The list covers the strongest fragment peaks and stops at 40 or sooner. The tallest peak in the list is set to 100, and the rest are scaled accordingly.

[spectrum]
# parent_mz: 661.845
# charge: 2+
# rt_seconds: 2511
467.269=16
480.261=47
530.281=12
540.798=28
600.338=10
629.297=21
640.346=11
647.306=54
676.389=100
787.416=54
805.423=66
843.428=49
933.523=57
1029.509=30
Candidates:
1. (fo)-VDFKEPVWFK (90%)
Modifications: formylation on the N-terminus
Cleavages seen: 6 of 9
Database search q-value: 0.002
Source protein: Chlorophyll a-b binding protein 3, chloroplastic (LHCB3, Q9S7M0)
Location: 122-131
Precursor neutral mass: 1321.675 Da
Order not shown by the fragments: V1-D2, P6-V7, F9-K10
Annotation:
y5+: 676.39
y6+: 805.42
y7+: 933.52
b5+: 647.31
y6-H2O+: 787.42
b7+: 843.43
y3+: 480.26
b8+: 1029.51
y8++: 540.80
b5-H2O+: 629.30
y7++: 467.27
int PVWF: 530.28

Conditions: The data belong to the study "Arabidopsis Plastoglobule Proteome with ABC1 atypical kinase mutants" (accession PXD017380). Origin (species): Arabidopsis thaliana. The sample: strain: Col-0; time: 2.5 weeks growth; medium: soil, 16 hour photoperiod. Enzymatic digestion was performed using trypsin. The mass spectrometer used for acquisition was Q Exactive.